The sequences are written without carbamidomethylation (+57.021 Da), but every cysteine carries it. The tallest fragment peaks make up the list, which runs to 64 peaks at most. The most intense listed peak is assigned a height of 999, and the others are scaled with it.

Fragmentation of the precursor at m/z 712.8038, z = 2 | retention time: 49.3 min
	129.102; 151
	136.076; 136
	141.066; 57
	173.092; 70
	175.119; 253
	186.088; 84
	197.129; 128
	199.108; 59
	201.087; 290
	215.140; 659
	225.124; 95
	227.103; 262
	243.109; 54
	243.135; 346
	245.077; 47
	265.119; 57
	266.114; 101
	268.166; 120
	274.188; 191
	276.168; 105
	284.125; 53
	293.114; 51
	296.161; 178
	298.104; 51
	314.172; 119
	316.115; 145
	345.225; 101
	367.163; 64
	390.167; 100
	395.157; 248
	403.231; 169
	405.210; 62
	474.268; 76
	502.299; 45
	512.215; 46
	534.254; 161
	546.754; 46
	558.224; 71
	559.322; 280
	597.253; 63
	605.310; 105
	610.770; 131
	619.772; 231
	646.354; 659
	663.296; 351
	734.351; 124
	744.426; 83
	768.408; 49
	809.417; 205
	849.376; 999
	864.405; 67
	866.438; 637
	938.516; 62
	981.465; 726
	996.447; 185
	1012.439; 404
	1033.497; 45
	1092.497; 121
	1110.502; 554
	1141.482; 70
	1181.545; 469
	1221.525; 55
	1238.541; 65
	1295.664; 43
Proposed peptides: {"EGPEYWEEETR": "confident, 99%"}
Chemical formula: C62H85N15O24
Calculated mass: 1423.5892 Da
Precursor error: +2.7 ppm
Intensity explained: 30%
Bonds covered: 9 of 10
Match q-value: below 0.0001
Order taken from the database: E1-G2
What each peak is: 175.119 (y1+), 276.168 (y2+), 405.210 (y3+), 534.254 (y4+), 663.296 (y5+), 849.376 (y6+), 1012.439 (y7+), 1141.482 (y8+), 1238.541 (y9+), 619.772 (y9++), 284.125 (b3+), 610.770 (y9-H2O++), 266.114 (b3-H2O+), 395.157 (b4-H2O+), 558.224 (b5-H2O+), 390.167 (int. PEY), 136.076 (imm. Y)
Apparently also in the isolation window: ELAEDGYSGVEVR (2+), giving 243.135 (b2+), 274.188 (y2+), 314.172 (b3+), 403.231 (y3+), 502.299 (y4+), 559.322 (y5+), 646.354 (y6+), 809.417 (y7+), 866.438 (y8+), 981.465 (y9+), 1110.502 (y10+), 1181.545 (y11+)

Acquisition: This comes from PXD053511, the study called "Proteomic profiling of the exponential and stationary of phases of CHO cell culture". Sample: Cricetulus griseus. Proteins were proteolysed with trypsin. The instrument was Orbitrap Eclipse, and the fragmentation method was HCD.